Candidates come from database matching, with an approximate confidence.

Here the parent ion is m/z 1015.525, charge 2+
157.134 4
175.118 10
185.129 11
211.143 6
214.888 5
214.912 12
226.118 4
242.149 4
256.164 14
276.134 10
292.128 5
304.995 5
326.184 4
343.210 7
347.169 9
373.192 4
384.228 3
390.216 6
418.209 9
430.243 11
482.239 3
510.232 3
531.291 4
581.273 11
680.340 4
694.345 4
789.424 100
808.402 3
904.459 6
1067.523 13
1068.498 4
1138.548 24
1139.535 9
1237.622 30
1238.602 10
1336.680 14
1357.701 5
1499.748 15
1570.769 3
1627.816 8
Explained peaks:
ion	m/z
y1	175.118
y3	343.210
y4	430.243
y7	789.424
y8	904.459
y9	1067.523
y10	1138.548
y11	1237.622
y12	1336.680
y13	1499.748
y14	1570.769
y15	1627.816
b2	185.129
b3	256.164
b6	531.291
b7	694.345
y3-NH3	326.184
a2	157.134
internal-AFG	276.134
internal-GAY	292.128
internal-AAFG	347.169
Ranking:
1. IAAFGAYVVAYDPYVSPAR 99%
Modifications: none
Monoisotopic mass: 2029.0309 Da
Share of listed intensity explained: 73%
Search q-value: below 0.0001
Taxon: Mycobacterium tuberculosis
Neutral mass: 2029.035 Da

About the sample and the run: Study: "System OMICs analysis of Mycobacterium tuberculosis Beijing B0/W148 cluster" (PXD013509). The biological source of the sample is Mycobacterium tuberculosis. Proteogenomic and multi-omics characterisation of Mycobacterium tuberculosis strain RUS_B0, a representative of the Beijing B0/W148 cluster, compared with reference strain H37Rv. Label-free proteomics of cultured cells was combined with genome and RNA-seq data to find expression differences, correct gene start sites and identify new genes; the H37Rv proteome came from a separate dataset. Conditions of this sample: material: cells; medium: Middlebrook 7H9 with OADC; extract: whole-cell lysate, in-gel trypsin digest. The protease here was trypsin. Mass spectrometer used: Q Exactive.